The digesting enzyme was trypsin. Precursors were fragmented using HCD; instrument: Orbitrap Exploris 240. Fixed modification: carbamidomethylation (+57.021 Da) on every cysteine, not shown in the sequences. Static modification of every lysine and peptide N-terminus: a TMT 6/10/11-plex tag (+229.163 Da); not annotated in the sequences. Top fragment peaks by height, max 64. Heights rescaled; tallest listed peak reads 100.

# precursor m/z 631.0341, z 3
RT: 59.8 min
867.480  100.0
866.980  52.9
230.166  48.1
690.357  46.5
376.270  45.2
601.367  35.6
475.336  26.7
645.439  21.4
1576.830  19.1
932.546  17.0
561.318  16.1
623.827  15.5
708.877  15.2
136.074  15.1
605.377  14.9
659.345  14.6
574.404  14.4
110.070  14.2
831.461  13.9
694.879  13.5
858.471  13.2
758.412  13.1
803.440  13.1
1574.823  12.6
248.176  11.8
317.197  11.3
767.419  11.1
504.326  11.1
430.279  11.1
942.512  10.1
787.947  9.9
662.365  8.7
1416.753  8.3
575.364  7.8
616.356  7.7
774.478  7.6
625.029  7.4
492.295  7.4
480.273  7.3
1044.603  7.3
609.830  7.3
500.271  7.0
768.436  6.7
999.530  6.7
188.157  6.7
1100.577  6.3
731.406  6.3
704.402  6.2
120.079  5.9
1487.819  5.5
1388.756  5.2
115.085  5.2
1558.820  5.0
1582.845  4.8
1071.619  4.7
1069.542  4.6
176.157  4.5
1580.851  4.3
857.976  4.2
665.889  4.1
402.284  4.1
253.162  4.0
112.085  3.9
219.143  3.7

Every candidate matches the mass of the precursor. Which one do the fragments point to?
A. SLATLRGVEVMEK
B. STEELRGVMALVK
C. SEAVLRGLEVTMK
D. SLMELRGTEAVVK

Final answer: D, SLMELRGTEAVVK.

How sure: 99%
What each peak is: 112.085 = R-NH3 immonium; 230.166 = cleaved tag; 317.197 = b1; 376.270 = y1; 402.284 = a2; 430.279 = b2; 475.336 = y2; 480.273 = b6++; 500.271 = b7-NH3++; 561.318 = b3; 574.404 = y3; 601.367 = y9++; 623.827 = b9++; 625.029 = precursor-H2O+++; 645.439 = y4; 659.345 = b10++; 662.365 = a4; 665.889 = y10++; 690.357 = b4; 708.877 = b11++; 731.406 = y11++; 758.412 = b12++; 774.478 = y5; 787.947 = y12++; 803.440 = b5; 932.546 = y7; 942.512 = b6-NH3; 999.530 = b7-NH3; 1071.619 = y8-NH3; 1100.577 = b8-NH3; 1388.756 = a11; 1416.753 = b11